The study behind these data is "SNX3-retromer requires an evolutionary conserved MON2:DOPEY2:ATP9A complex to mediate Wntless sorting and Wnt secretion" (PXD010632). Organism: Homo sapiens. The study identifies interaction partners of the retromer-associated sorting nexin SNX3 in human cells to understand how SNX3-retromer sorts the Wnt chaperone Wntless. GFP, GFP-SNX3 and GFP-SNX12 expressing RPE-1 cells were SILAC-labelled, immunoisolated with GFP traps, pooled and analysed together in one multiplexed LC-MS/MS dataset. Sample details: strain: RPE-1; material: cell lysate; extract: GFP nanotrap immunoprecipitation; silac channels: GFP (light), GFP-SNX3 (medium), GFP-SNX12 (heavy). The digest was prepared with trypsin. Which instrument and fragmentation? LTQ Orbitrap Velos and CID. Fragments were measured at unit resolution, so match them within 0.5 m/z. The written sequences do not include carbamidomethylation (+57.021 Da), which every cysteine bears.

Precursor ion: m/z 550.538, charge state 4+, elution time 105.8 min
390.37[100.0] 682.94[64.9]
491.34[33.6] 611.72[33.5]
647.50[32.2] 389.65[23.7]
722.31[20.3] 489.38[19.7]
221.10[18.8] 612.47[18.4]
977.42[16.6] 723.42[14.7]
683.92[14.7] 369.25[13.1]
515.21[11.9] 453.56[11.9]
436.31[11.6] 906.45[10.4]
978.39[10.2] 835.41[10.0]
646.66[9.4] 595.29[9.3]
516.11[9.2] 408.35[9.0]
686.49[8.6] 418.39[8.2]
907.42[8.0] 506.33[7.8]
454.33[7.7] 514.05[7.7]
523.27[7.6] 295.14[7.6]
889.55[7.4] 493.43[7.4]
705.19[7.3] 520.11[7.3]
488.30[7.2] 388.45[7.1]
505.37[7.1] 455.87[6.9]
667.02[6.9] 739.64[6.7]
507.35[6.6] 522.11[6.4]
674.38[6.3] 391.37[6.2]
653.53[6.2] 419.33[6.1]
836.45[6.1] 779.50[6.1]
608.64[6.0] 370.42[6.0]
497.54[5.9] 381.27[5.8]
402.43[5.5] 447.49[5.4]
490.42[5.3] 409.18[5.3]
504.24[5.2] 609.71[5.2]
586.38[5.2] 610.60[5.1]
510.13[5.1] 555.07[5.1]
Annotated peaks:
779.50  y6
390.37  y6++
491.34  y8++ +SD
611.72  y10++ +LQ
408.35  y10+++
647.50  y11++ +A
682.94  y12++ +A
739.64  y13++ +L
722.31  b6
835.41  b7 +L
418.39  b7++
906.45  b8 +A
977.42  b9 +A
489.38  b9++
836.45  b7 iso1
978.39  b9 iso1
Candidate sequences:
1. MALENYLAALQSDPPR(+10)PHR(+10) 99%
Chemical formula: C83[13C]12H151N21[15N]8O28S; Backbone bonds with an ion: 6 of 18; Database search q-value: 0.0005; Protein: Amyloid beta precursor like protein 2 (APLP2, Q06481); Protein positions: 470-488